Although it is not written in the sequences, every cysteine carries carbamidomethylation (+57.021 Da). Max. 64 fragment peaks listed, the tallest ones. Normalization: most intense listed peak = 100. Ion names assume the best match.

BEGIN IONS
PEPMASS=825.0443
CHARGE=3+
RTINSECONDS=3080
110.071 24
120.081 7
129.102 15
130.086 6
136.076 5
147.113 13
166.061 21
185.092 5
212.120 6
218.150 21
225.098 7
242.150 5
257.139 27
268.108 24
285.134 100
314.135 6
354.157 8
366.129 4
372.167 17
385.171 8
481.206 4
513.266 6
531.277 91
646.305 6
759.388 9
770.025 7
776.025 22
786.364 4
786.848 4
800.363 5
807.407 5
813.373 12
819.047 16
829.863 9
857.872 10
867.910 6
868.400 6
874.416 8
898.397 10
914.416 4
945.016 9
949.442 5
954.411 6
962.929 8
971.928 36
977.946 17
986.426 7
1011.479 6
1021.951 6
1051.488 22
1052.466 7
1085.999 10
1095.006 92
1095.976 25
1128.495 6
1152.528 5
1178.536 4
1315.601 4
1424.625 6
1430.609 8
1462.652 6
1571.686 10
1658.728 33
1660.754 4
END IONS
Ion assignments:
285.134  b2
1095.006  y19²⁺
531.277  y5
971.928  b16²⁺
257.139  a2
110.071  immonium H
1051.488  y18²⁺
776.025  y20³⁺
218.150  y2
977.946  y17²⁺
372.167  b3
819.047  precursor-H2O³⁺
129.102  y1-H2O
147.113  y1
1085.999  y19-H2O²⁺
857.872  b14²⁺
759.388  y7
962.929  b16-H2O²⁺
385.171  int(PSEA)
874.416  y8
354.157  b3-H2O
120.081  immonium F
225.098  int(HS)
130.086  y1-NH3
1462.652  b12
646.305  y6
314.135  int(PSE)
1011.479  y9
513.266  y5-H2O
1128.495  b19²⁺
867.910  y15²⁺
136.076  immonium Y
1152.528  b10
185.092  int(PS)
949.442  y16²⁺
800.363  b13²⁺
914.416  b15²⁺
481.206  int(HDLD)
Matches:
- FHSFGYAARDFYHDLDPSEAK, very strong, 99%
Modified residues: none; Formula: C114H153N29O34; Calculated monoisotopic mass: 2472.1135 Da; Mass error: -1.0 ppm; Backbone bonds with an ion: 14 of 20; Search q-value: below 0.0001; Source protein: Heat shock 70 kDa protein 12A (Hspa12a, Q8K0U4); Protein's organism: Mus musculus

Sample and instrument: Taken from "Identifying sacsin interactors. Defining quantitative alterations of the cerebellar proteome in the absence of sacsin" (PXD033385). Organisms in this study: Homo sapiens and Mus musculus. Recorded for this sample: strain: C57BL/6; material: cerebellum; genotype: wild type; extract: whole tissue lysate (8 M urea); method: Orbitrap Exploris 480. Peptides were produced with trypsin as the protease. The fragmentation method was HCD.